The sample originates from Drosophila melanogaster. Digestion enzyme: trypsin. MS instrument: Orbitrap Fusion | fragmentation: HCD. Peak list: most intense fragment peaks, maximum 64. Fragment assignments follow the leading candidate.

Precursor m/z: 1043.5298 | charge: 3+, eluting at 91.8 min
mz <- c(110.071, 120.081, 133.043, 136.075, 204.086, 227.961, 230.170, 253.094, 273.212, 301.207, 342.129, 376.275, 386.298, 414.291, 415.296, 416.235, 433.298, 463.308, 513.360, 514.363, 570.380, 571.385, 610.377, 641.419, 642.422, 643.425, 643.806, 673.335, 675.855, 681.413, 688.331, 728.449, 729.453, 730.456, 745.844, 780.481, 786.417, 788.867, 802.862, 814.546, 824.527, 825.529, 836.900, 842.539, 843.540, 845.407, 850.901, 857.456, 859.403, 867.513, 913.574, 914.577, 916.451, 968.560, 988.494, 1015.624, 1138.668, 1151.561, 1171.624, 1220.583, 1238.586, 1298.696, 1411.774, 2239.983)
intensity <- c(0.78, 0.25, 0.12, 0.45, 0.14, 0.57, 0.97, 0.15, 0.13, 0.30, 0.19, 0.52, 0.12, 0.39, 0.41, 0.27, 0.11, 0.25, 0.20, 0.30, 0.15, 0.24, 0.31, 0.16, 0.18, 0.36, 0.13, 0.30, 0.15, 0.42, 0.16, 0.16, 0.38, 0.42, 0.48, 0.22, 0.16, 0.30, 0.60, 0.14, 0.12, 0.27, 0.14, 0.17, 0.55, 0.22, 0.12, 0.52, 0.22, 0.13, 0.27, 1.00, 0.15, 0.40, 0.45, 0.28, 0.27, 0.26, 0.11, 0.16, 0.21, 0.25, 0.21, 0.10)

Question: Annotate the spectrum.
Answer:
ion	m/z
y1	376.275
y2	463.308
y3	610.377
y4	681.413
y5	780.481
y6	867.513
y7	968.560
y9	1138.668
y10	1298.696
y11	1411.774
b1	301.207
b2	416.235
b4	673.335
b5	786.417
b6	857.456
b7	988.494
b8	1151.561
b9	1238.586
b10^2	688.331
b11^2	745.844
b12^2	802.862
b13^2	859.403
b9-18	1220.583
a1	273.212
internal HD	253.094
H immonium	110.071
F immonium	120.081
C(cam) immonium	133.043
Y immonium	136.075
tag ion	230.170

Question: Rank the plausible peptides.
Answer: (tmt)-ADQELAMYSHDNIIC(cam)GITSVAFSK(tmt)
Conf.: 0.99

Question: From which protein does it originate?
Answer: Guanine nucleotide-binding protein subunit beta-1 (Gbeta13F, P26308), residues 257 to 280.

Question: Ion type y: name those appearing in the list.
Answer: y1, y2, y3, y4, y5, y6, y7, y9, y10 and y11.